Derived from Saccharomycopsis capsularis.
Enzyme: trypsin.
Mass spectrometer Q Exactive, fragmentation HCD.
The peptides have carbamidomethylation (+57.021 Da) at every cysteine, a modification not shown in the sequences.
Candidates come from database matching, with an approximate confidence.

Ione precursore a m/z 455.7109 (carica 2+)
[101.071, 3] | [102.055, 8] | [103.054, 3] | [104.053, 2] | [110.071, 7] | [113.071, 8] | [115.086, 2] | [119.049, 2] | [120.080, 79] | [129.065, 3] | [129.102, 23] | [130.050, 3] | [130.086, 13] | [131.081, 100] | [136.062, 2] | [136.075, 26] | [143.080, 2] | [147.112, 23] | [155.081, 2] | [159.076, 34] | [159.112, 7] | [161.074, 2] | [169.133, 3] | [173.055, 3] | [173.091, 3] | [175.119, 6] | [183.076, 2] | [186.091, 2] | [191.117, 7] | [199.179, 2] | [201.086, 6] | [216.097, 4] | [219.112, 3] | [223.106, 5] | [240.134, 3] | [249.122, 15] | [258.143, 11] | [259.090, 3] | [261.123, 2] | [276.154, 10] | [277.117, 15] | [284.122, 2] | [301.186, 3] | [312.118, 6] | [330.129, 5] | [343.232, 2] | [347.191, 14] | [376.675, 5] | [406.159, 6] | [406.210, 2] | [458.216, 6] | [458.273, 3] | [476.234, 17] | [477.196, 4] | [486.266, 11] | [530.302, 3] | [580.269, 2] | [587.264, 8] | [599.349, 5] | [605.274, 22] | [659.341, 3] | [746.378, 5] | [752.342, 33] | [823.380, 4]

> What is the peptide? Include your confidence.
1. SAFEEAEK (confidence 99%)

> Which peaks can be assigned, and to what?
{"a2": 131.081, "imm(F)": 120.080, "b2": 159.076, "y6": 752.342, "y1-H2O": 129.102, "y1": 147.112, "y5": 605.274, "y4": 476.234, "FE internal": 277.117, "FE-CO internal": 249.122, "y3": 347.191, "y1-NH3": 130.086, "y2-H2O": 258.143, "y2": 276.154, "imm(E)": 102.055, "y5-H2O": 587.264, "AF-CO internal": 191.117, "FEE internal": 406.159, "EA internal": 201.086, "EEA-H2O internal": 312.118, "EEA internal": 330.129, "y6++": 376.675, "AFEE internal": 477.196, "y7": 823.380, "EE internal": 259.090, "AF internal": 219.112, "EA-CO internal": 173.091, "EA-H2O internal": 183.076}